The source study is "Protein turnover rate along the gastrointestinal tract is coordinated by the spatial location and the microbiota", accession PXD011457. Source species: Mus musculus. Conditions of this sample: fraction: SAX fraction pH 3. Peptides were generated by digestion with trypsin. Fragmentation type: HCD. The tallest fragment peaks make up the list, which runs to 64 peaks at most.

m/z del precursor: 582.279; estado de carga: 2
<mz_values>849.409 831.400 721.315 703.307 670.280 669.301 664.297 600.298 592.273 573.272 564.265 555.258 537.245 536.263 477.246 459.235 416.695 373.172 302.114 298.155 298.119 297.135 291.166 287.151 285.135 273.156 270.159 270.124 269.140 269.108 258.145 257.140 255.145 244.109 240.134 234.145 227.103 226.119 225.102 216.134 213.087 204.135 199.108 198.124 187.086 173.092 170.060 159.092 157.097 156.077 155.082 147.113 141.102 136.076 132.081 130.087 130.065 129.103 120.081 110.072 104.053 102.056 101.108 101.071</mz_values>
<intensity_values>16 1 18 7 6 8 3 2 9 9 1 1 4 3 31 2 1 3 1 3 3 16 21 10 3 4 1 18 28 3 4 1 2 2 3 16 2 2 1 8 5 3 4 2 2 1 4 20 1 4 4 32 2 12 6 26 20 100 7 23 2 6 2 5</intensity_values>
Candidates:
* QWKEDWGSK (confidence 99%)
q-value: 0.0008 | Species: Mus musculus | Measured neutral mass: 1162.543 Da
Fragment assignments:
- 147.113: y1+
- 234.145: y2+
- 291.166: y3+
- 477.246: y4+
- 592.273: y5+
- 721.315: y6+
- 849.409: y7+
- 129.103: y1-H2O+
- 130.087: y1-NH3+
- 216.134: y2-H2O+
- 273.156: y3-H2O+
- 459.235: y4-H2O+
- 703.307: y6-H2O+
- 831.400: y7-H2O+
- 416.695: y7-NH3++
- 297.135: b2-H2O+
- 298.119: b2-NH3+
- 555.258: b4-NH3+
- 669.301: b5-H2O+
- 670.280: b5-NH3+
- 101.071: a1+
- 287.151: a2+
- 573.272: prec-H2O++
- 240.134: int(KE-H2O)
- 244.109: int(WG)
- 258.145: int(KE)
- 302.114: int(DW)
- 373.172: int(KED)
- 101.108: Imm-K
- 102.056: Imm-E
- 159.092: Imm-W